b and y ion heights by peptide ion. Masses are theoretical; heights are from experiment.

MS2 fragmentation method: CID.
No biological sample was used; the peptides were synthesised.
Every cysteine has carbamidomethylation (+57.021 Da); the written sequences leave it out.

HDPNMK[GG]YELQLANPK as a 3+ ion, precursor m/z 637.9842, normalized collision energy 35
244.166 26 y2
253.093 32 b2
271.668 1 y5^2
350.146 2 b3
358.208 36 y3
392.240 3 y7^2
419.187 7 b6^2
429.246 38 y4
456.761 3 y8^2
464.189 12 b4
500.719 5 b7^2
538.293 6 y9^2
542.330 51 y5
565.240 19 b8^2
595.229 58 b5
621.782 29 b9^2
659.362 7 y10^2
670.388 53 y6
685.812 20 b10^2
724.882 8 y11^2
742.354 39 b11^2
777.872 54 b12^2
781.903 3 y12^2
783.472 55 y7
830.430 100 y13^2
834.894 40 b13^2
837.367 13 b6
883.420 6 b14^2
887.943 13 y14^2
912.515 36 y8
1000.431 5 b7
1075.578 26 y9
1129.473 4 b8
1242.557 2 b9

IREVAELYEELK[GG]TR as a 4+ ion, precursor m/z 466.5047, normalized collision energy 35
135.600 1 b2^2
175.119 2 y1
211.134 1 y4^3
249.655 4 b4^2
259.656 11 y3^2
270.192 3 b2
276.167 15 y2
285.174 27 b5^2
316.198 8 y4^2
349.695 27 b6^2
351.517 14 y7^3
380.719 6 y5^2
389.212 42 y8^3
399.235 8 b3
406.237 31 b7^2
432.226 13 y9^3
445.241 12 y6^2
455.905 18 y10^3
487.769 4 b8^2
488.928 3 y11^3
498.303 28 b4
518.305 10 y3
526.772 100 y7^2
529.951 4 b12^3
552.290 3 b9^2
569.341 28 b5
583.314 77 y8^2
583.976 54 y13^3
616.812 4 b10^2
631.389 4 y4
647.836 51 y9^2
673.354 5 b11^2
683.354 18 y10^2
698.383 30 b6
760.431 4 y5
811.467 5 b7
889.474 2 y6

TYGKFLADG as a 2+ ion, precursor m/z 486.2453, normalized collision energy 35
191.066 7 y2
262.103 3 y3
265.118 29 b2
322.140 2 b3
375.187 1 y4
391.216 2 b7^2
435.721 4 y8^2
448.729 42 b8^2
450.235 5 b4
522.256 3 y5
597.303 2 b5
650.351 2 y6
707.372 100 y7
710.387 8 b6
781.424 14 b7
870.436 3 y8

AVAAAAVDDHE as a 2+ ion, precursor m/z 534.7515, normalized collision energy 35
171.113 15 b2
242.150 21 b3
285.119 25 y2
313.187 26 b4
378.662 2 y7^2
384.224 49 b5
400.146 9 y3
414.180 1 y8^2
449.699 31 y9^2
455.261 56 b6
461.225 3 b10^2
499.233 16 y10^2
515.173 58 y4
554.330 39 b7
614.242 75 y5
669.357 8 b8
685.279 100 y6
756.316 72 y7
784.384 4 b9
827.353 34 y8
898.390 85 y9
921.442 4 b10

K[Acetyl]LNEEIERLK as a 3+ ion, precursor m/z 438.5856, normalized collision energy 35
142.602 4 b2^2
147.113 6 y1
199.624 9 b3^2
208.653 2 y3^2
260.197 7 y2
264.145 2 b4^2
273.174 2 y4^2
284.197 14 b2
328.666 1 b5^2
329.716 17 y5^2
385.208 8 b6^2
394.237 7 y6^2
398.240 5 b3
416.298 8 y3
449.729 1 b7^2
458.759 14 y7^2
515.780 100 y8^2
527.282 30 b4
545.341 26 y4
572.322 61 y9^2
584.322 6 b9^2
656.325 12 b5
658.425 12 y5
787.467 3 y6